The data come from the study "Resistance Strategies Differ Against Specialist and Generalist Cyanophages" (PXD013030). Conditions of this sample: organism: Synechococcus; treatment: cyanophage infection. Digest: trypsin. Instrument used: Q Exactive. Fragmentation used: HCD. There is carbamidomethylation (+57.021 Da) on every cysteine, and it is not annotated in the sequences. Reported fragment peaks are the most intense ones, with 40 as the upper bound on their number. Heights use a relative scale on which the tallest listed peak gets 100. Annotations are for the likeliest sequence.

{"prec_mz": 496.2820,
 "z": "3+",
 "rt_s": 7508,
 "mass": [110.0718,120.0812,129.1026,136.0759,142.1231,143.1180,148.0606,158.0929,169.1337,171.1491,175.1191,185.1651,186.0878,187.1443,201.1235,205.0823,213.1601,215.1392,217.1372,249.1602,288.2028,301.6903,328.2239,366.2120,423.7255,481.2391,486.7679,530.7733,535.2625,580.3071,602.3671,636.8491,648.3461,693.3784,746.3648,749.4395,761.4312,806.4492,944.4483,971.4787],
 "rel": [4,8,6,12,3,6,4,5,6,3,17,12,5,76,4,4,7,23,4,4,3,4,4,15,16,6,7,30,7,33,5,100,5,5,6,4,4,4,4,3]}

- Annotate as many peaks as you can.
  158.09 → y1-NH3
175.12 → y1
185.17 → internal-LV-CO
187.14 → a2
201.12 → internal-SI
213.16 → internal-LV
215.14 → b2
301.69 → y5++
328.22 → b3
366.21 → y6++
423.73 → y7++
481.24 → y8++
530.77 → y9++
580.31 → y10++
636.85 → y11++
648.35 → b12-NH3++
944.45 → y8-NH3

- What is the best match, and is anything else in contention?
  1. TILVVDDEASIRR - high

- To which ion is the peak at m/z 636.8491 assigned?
  The peak at m/z 636.8491 comes from y11++, that is, the last 11 residues (LVVDDEASIRR), charge 2+.

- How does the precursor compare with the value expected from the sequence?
  With a calculated m/z of 496.2790, the error comes to +6.1 ppm.